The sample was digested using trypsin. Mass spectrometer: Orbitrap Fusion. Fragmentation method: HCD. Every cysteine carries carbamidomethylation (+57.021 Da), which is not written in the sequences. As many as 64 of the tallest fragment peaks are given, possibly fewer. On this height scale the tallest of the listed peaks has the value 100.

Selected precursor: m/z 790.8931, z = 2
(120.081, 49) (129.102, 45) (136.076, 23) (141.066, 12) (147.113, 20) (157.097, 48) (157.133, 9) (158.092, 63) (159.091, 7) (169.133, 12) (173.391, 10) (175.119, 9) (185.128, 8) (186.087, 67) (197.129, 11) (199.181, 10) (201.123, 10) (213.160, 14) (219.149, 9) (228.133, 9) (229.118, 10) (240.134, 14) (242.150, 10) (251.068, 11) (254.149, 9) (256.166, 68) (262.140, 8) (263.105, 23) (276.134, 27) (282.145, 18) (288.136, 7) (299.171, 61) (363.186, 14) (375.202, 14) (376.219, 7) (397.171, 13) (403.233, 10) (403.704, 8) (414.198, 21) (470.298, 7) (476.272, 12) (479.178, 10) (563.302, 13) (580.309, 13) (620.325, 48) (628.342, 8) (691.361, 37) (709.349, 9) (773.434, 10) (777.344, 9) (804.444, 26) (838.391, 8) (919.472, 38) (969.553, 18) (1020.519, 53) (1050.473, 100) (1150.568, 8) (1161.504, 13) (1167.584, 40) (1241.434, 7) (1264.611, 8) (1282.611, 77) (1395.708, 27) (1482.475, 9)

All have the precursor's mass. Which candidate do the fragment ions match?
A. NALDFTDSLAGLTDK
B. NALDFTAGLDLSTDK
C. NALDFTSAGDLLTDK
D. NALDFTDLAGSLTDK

D. How many b and y ions match? 14 for A, 12 for B, 12 for C and 17 for D.

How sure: 99%
Labelled peaks: 1282.61 -> y12; 186.09 -> b2; 158.09 -> a2; 299.17 -> b3; 1020.52 -> y10; 120.08 -> immonium F; 620.33 -> y6; 129.10 -> y1-H2O; 1167.58 -> y11; 919.47 -> y9; 691.36 -> y7; 1395.71 -> y13; 804.44 -> y8; 414.20 -> b4; 147.11 -> y1; 282.15 -> b3-NH3; 363.19 -> y3; 563.30 -> y5; 397.17 -> b4-NH3; 476.27 -> y4; 229.12 -> internal LD; 201.12 -> internal SL; 242.15 -> internal LAG; 479.18 -> internal DFTD; 157.13 -> internal AL-CO; 777.34 -> b7; 185.13 -> internal AL; 1264.61 -> y12-H2O; 262.14 -> y2; 1150.57 -> y11-NH3